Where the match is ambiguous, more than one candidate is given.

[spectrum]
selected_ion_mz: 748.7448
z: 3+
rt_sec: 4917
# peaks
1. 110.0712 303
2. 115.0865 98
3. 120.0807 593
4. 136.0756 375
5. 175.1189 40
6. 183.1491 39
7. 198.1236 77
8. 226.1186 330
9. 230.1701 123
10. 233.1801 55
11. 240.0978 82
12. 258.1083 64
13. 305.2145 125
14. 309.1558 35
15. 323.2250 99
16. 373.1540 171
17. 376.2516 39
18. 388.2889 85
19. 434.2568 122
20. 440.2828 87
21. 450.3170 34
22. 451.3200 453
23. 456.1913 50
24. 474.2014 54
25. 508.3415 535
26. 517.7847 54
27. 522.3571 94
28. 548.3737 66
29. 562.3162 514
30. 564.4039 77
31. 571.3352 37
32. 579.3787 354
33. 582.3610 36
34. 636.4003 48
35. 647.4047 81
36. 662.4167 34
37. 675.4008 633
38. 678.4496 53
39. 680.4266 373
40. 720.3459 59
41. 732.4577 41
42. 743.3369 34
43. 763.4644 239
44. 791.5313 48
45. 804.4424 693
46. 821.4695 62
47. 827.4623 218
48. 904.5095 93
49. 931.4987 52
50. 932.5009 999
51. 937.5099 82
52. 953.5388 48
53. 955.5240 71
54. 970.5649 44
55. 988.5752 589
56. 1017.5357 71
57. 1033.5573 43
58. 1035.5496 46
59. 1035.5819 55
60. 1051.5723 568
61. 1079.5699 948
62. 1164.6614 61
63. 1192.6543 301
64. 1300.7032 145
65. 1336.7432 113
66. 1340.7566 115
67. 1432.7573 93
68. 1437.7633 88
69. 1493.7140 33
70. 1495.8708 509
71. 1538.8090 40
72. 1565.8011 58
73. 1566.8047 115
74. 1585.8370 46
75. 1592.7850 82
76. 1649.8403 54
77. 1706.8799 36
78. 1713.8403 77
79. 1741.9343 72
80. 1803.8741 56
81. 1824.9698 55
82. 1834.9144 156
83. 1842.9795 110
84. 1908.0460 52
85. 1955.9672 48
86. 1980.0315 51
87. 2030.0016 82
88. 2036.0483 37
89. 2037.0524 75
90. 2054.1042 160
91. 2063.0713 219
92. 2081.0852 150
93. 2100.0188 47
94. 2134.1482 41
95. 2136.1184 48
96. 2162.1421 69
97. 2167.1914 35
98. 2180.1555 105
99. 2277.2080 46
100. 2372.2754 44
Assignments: 451.3200: y1, 508.3415: y2, 579.3787: y3, 680.4266: y4, 827.4623: y5, 955.5240: y6, 434.2568: b1, 562.3162: b2, 675.4008: b3, 804.4424: b4, 932.5009: b5, 1079.5699: b6, 1192.6543: b7, 662.4167: y4-H2O, 763.4644: y5-CH4SO, 937.5099: y6-H2O, 988.5752: y7-CH4SO, 1035.5496: y7-NH3, 517.7847: y7-H2O 2+, 647.4047: a3, 904.5095: a5, 1051.5723: a6, 1164.6614: a7, 198.1236: PQ-CO internal, 226.1186: PQ internal, 240.0978: EQ-H2O internal, 258.1083: EQ internal, 373.1540: PQM[+15.9949] internal, 474.2014: PQM[+15.9949]T internal, 120.0807: imm. F, 305.2145: tag ion
Proposed sequence: [+304.2071]-EQIEQFIPQM[+15.9949]TAGK[+304.2071]
Match probability: 0.99
Modifications: a TMTpro tag on the N-terminus, oxidation on M10 and a TMTpro tag on K14
Molecular formula: C87[13C]14H164N20[15N]4O30S
Calculated mass: 2243.2117 Da
Explained intensity: 62%
Backbone bonds with an ion: 13 of 13
From protein: Long-chain specific acyl-CoA dehydrogenase, mitochondrial (Acadl, P15650)

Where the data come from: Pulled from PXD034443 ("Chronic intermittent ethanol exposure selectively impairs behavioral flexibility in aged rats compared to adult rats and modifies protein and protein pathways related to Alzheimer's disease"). Organism(s): Rattus norvegicus. Conditions of this sample: material: hippocampus; time: young adult (8 weeks old at start); tmt mix: ethanol gavage and water gavage rats; fraction: 6. Enzymatic digestion was performed using trypsin. Analysis was carried out on Q Exactive HF.